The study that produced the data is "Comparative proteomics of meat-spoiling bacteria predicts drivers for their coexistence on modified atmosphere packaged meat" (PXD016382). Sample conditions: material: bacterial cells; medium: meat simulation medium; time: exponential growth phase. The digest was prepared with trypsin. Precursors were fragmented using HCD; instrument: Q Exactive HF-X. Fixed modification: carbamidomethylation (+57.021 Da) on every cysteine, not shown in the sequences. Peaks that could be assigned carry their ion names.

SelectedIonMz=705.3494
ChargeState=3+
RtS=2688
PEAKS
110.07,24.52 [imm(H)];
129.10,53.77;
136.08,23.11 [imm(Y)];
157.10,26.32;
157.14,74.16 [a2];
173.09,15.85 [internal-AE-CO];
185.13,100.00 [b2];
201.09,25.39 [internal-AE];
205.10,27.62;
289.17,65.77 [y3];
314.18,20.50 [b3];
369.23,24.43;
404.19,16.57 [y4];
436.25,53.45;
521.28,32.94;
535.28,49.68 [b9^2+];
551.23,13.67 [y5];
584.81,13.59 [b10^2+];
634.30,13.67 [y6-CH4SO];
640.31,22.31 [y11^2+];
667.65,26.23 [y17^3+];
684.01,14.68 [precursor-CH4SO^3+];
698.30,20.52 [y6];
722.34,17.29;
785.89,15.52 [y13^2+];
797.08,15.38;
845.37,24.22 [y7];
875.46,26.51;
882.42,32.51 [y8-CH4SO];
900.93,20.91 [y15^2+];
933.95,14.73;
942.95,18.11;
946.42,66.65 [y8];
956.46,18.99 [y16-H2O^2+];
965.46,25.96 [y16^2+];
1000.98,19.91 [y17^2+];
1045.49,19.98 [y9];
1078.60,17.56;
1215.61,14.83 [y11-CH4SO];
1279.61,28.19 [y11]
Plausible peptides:
1. IAETEKYPHVTFFM[+15.9949]N[+0.9840]GGR, very high
Elemental formula: C95H140N24O29S
Calculated mass: 2112.9939 Da
Error: +15.4 ppm
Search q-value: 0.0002
Measured neutral mass: 2113.026 Da
Order not fixed by the main ion series: T4-E5, K6-Y7, P8-H9, G16-R18